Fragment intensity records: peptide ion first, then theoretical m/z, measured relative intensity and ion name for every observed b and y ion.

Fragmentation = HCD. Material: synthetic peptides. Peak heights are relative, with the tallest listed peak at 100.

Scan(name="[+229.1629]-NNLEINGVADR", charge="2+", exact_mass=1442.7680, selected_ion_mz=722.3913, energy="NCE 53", masses=[175.119, 290.146, 344.213, 361.183, 458.256, 460.251, 517.273, 571.340, 631.316, 700.383, 744.400, 813.467, 927.510], heights=[100, 6, 56, 6, 75, 3, 5, 29, 2, 35, 2, 4, 2], assignment=["y(1)", "y(2)", "b(1)", "y(3)", "b(2)", "y(4)", "y(5)", "b(3)", "y(6)", "b(4)", "y(7)", "b(5)", "b(6)"])

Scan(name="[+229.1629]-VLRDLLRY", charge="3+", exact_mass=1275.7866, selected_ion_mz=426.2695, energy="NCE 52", masses=[182.081, 299.716, 329.239, 338.182, 340.192, 357.229, 413.771, 442.323, 451.266, 470.313, 564.350, 679.377], heights=[5, 15, 100, 11, 7, 50, 2, 29, 12, 12, 17, 6], assignment=["y(1)", "b(3)++", "b(1)", "y(2)", "y(5)++", "b(4)++", "b(5)++", "b(2)", "y(3)", "b(6)++", "y(4)", "y(5)"])

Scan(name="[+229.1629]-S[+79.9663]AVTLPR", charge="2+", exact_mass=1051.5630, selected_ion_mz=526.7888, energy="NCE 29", masses=[175.119, 272.172, 385.256, 397.169, 468.206, 486.303, 567.274, 585.372, 656.409, 668.322, 781.406, 878.459], heights=[29, 72, 39, 43, 8, 100, 45, 17, 47, 6, 16, 3], assignment=["y(1)", "y(2)", "y(3)", "b(1)", "b(2)", "y(4)", "b(3)", "y(5)", "y(6)", "b(4)", "b(5)", "b(6)"])

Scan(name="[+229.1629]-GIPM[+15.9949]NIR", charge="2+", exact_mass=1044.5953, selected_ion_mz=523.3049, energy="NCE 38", masses=[175.119, 287.192, 288.203, 400.276, 402.246, 497.328, 549.281, 644.364, 646.334, 758.407, 759.418, 871.491], heights=[64, 30, 8, 100, 8, 3, 1, 7, 7, 10, 4, 2], assignment=["y(1)", "b(1)", "y(2)", "b(2)", "y(3)", "b(3)", "y(4)", "b(4)", "y(5)", "b(5)", "y(6)", "b(6)"])

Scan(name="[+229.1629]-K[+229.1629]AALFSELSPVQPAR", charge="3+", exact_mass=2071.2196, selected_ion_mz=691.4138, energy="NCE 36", masses=[175.119, 246.156, 294.218, 329.736, 334.198, 343.209, 365.255, 377.714, 421.797, 471.267, 495.331, 538.847, 570.336, 587.428, 603.368, 658.465, 659.910, 667.389, 703.426, 729.502, 751.953, 754.421, 801.487, 842.586, 865.516, 867.505, 949.561, 989.655, 996.547, 1076.687, 1083.579, 1205.729, 1230.648, 1318.813, 1343.732, 1405.846, 1414.769, 1485.806], heights=[23, 1, 9, 19, 14, 25, 79, 4, 73, 12, 50, 40, 8, 6, 100, 5, 48, 62, 38, 10, 2, 51, 5, 10, 3, 27, 3, 5, 13, 3, 28, 8, 18, 3, 7, 4, 3, 4], assignment=["y(1)", "y(2)", "b(1)++", "b(2)++", "y(6)++", "y(3)", "b(3)++", "y(7)++", "b(4)++", "y(4)", "b(5)++", "b(6)++", "y(5)", "b(1)", "b(7)++", "b(2)", "b(8)++", "y(6)", "b(9)++", "b(3)", "b(10)++", "y(7)", "b(11)++", "b(4)", "b(12)++", "y(8)", "b(14)++", "b(5)", "y(9)", "b(6)", "y(10)", "b(7)", "y(11)", "b(8)", "y(12)", "b(9)", "y(13)", "y(14)"])

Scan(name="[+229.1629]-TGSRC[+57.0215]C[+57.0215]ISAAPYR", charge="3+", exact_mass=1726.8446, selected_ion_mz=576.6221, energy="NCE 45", masses=[175.119, 218.121, 316.190, 331.218, 338.182, 388.239, 396.205, 435.235, 475.271, 476.221, 506.272, 532.763, 576.279, 577.309, 611.797, 631.372, 647.316, 664.341, 699.324, 777.425, 937.456, 1097.487, 1151.550, 1293.624], heights=[100, 2, 8, 9, 4, 7, 6, 21, 12, 10, 11, 7, 36, 20, 29, 5, 12, 43, 3, 13, 10, 11, 3, 2], assignment=["y(1)", "y(3)++", "b(4)++", "b(1)", "y(2)", "b(2)", "b(5)++", "y(3)", "b(3)", "b(6)++", "y(4)", "b(7)++", "b(8)++", "y(5)", "b(9)++", "b(4)", "b(10)++", "y(6)", "y(12)++", "y(7)", "y(8)", "y(9)", "b(8)", "b(10)"])